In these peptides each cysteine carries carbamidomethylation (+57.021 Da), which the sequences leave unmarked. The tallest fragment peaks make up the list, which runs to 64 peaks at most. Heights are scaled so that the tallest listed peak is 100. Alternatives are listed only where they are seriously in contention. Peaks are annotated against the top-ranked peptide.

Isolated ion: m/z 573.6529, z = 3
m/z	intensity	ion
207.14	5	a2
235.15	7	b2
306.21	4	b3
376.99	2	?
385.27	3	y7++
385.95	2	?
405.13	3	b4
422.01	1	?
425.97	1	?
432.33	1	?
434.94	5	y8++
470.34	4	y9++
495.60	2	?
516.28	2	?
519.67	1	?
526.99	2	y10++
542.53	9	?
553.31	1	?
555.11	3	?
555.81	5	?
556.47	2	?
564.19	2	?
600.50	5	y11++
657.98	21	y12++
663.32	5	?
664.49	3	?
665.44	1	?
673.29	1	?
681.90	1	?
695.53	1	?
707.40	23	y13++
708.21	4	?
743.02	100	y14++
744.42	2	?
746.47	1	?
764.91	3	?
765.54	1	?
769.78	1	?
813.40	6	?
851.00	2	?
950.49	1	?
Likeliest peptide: AYAVDFLAVSLHAVSR, very strong, 99%
Elemental formula: C79H123N21O22
Precursor neutral mass: 1717.937 Da

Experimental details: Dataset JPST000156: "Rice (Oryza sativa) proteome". The sample analysed here came from Oryza sativa. Conditions of this sample: material: undifferentiated cultured cells; extract: tryptic digest; fraction: IEF fraction 5. The digestion used trypsin. MS/MS acquired on LTQ Orbitrap. MS2 resolution: low (0.5 m/z tolerance).